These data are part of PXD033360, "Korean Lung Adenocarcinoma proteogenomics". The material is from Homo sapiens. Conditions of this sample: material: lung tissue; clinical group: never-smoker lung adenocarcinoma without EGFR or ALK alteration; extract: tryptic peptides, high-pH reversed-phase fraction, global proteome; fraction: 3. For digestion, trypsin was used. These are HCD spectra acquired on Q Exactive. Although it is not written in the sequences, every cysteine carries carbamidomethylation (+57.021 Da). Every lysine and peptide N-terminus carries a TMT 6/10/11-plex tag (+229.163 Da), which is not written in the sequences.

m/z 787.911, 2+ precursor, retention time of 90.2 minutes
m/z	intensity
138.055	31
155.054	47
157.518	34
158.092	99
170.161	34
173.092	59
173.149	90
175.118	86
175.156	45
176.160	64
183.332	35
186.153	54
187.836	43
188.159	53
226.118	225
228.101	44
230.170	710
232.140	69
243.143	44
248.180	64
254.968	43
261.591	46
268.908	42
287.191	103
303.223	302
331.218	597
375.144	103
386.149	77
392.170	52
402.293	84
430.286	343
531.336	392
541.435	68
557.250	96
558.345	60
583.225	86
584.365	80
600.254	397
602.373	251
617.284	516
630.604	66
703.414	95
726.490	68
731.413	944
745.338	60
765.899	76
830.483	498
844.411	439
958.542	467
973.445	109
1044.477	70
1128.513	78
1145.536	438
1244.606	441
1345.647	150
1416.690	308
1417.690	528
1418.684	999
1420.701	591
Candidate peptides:
  TVTAEVQPQCGR (0.99)
Chemical formula: C62[13C]4H112N19[15N]O22S
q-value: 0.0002
Protein match: Prolyl 3-hydroxylase 1 (P3H1, Q32P28)
Residues: 636-647
Organism: Homo sapiens
Stretches of unproven order: P8-Q9
Annotated peaks: 731.413 (b5), 230.170 (tag ion), 331.218 (b1), 617.284 (y5), 830.483 (b6), 958.542 (b7), 1244.606 (y11), 844.411 (y7), 1145.536 (y10), 600.254 (y5-NH3), 531.336 (b3), 430.286 (b2), 303.223 (a1), 602.373 (b4), 226.118 (internal QP), 973.445 (y8), 375.144 (y3-NH3), 158.092 (y1-NH3), 703.414 (a5), 175.118 (y1), 402.293 (a2), 584.365 (b4-H2O), 1128.513 (y10-NH3), 386.149 (internal PQC), 1044.477 (y9), 232.140 (y2), 745.338 (y6), 173.092 (internal TA), 392.170 (y3)